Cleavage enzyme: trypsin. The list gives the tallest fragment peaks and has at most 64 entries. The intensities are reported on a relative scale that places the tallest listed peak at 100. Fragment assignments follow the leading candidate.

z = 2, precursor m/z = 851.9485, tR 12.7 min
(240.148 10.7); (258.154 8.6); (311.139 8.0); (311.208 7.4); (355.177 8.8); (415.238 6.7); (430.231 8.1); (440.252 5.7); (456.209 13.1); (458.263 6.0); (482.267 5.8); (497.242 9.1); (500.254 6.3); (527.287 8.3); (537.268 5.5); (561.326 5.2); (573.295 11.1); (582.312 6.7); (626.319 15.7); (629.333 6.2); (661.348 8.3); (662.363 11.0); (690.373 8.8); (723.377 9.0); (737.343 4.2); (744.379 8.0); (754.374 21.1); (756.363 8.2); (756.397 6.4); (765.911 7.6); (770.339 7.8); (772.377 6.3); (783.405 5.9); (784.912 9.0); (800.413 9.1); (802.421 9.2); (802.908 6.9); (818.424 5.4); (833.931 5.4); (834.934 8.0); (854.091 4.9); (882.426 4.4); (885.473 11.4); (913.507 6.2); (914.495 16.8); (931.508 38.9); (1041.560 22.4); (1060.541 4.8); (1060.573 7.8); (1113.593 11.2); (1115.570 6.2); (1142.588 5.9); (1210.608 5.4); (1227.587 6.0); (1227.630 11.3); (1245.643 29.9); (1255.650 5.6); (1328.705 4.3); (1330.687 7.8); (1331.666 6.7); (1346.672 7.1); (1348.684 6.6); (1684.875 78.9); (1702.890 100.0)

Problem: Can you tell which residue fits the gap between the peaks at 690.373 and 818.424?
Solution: gap=128.051; residue=glutamine (Q); residue mass=128.059

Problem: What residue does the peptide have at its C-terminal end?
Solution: K, lysine.

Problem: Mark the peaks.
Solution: 561.326 y5+; 690.373 y6+ +E; 818.424 y7+ +Q; 931.508 y8+ +I; 1245.643 y11+ +DAQ; 1346.672 y12+ +T; 723.377 y13++ +V; 802.421 y15++ +GT; 458.263 b5+; 573.295 b6+ +D; 772.377 b8+ +AQ; 885.473 b9+ +I; 1142.588 b11+ +QE; 1255.650 b12+ +I; 430.231 y4-H2O+; 800.413 y7-H2O+; 913.507 y8-H2O+; 914.495 y8-NH3+; 1041.560 y9-H2O+; 1113.593 y10-NH3+; 1227.630 y11-H2O+; 440.252 b5-H2O+; 626.319 b7-H2O+; 754.374 b8-H2O+; 1702.890 prec+

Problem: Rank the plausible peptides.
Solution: VGTVTDAQIQEIAETK [0.99]

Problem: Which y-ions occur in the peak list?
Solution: y5, y6, y7, y8, y11, y12, y13 and y15.

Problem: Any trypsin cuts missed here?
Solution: No missed cleavages.

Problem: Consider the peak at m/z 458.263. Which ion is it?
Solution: The signal at m/z 458.263 corresponds to b5+, namely the first 5 residues (VGTVT), charge 1+.

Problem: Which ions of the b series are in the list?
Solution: b5, b6, b8, b9, b11 and b12.